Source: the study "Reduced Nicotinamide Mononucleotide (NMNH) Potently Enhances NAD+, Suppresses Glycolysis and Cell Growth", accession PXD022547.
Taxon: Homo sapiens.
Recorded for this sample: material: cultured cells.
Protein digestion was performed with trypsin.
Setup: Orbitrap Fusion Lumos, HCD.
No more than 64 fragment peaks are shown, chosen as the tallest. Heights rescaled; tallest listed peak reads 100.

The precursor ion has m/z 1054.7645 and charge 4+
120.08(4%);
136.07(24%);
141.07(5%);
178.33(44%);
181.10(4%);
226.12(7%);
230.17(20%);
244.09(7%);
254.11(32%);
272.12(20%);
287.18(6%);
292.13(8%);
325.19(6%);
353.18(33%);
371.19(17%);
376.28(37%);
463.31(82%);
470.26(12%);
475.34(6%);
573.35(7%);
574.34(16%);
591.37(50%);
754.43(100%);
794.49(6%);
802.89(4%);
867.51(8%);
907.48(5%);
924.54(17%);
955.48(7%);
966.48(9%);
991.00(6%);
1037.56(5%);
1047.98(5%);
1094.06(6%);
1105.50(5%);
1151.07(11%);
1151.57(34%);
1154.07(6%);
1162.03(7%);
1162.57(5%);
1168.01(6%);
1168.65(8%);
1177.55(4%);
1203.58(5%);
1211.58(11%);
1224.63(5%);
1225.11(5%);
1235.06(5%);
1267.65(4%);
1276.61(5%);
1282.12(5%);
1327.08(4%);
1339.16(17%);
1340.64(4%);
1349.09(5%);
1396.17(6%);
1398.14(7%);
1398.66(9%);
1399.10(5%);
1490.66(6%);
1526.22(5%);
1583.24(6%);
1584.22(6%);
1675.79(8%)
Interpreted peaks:
376.28 → y1
463.31 → y2
591.37 → y3
754.43 → y4
867.51 → y5
924.54 → y6
272.12 → b3
371.19 → b4
470.26 → b5
955.48 → b17^2
1151.07 → b20^2
1396.17 → b24^2
573.35 → y3-H2O
574.34 → y3-NH3
287.18 → y3-H2O^2
254.11 → b3-H2O
353.18 → b4-H2O
244.09 → int. DQ
292.13 → int. YQ
120.08 → F immonium
136.07 → Y immonium
230.17 → tag ion
ID: (ac)-AGTVVLDDVELREAQRDYLDFLDDEEDQGIYQSK(tmt) 90%
Modifications: acetylation on the N-terminus and a TMT 6/10/11-plex tag on K34; Molecular formula: C180[13C]4H284N45[15N]O67; Calculated monoisotopic mass: 4215.0334 Da; Precursor error: -1.1 ppm; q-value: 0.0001; Protein match: DNA replication licensing factor MCM3 (MCM3, P25205); Position in protein: 2-35; Species: Homo sapiens; Neutral mass: 4215.029 Da